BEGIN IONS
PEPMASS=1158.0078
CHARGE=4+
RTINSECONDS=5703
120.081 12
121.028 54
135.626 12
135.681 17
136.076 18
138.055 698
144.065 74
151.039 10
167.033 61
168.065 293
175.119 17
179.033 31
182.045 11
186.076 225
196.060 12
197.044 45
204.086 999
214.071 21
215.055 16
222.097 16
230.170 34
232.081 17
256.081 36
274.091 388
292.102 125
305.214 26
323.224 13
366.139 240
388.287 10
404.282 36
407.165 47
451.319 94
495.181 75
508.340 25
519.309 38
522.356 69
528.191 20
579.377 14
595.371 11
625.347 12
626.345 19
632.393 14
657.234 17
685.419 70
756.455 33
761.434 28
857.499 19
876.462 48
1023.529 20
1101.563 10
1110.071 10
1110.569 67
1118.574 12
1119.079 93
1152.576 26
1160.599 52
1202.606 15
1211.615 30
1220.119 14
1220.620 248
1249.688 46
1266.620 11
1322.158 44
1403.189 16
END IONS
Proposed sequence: [TMTpro]-VDLEDFENNTAYAK[TMTpro] with an N-glycan of about 2392 Da, composition not settled
Posterior probability: 0.90
Neutral mass: 4628.002 Da
Annotated peaks:
imm F: 120.081
imm Y: 136.076
HexNAc fragment oxonium: 138.055
HexNAc fragment oxonium: 144.065
HexNAc-2H2O oxonium: 168.065
HexNAc-H2O oxonium: 186.076
HexNAc oxonium: 204.086
NeuAc-H2O oxonium: 274.091
NeuAc oxonium: 292.102
whole tag: 305.214
HexHexNAc oxonium: 366.139
b1: 404.282
y1: 451.319
b2: 519.309
y2: 522.356
Hex2HexNAc oxonium: 528.191
b3: 632.393
HexHexNAcNeuAc oxonium: 657.234
y3: 685.419
y4: 756.455
b4: 761.434
y5: 857.499
b5: 876.462
b6: 1023.529
Y0++: 1119.079
b7: 1152.576
Y1++: 1220.620
b8: 1266.620
Y2++: 1322.158
Y3++: 1403.189

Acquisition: Species: Homo sapiens. The sample was digested using trypsin. How were the spectra acquired? On Orbitrap Exploris 480, using HCD.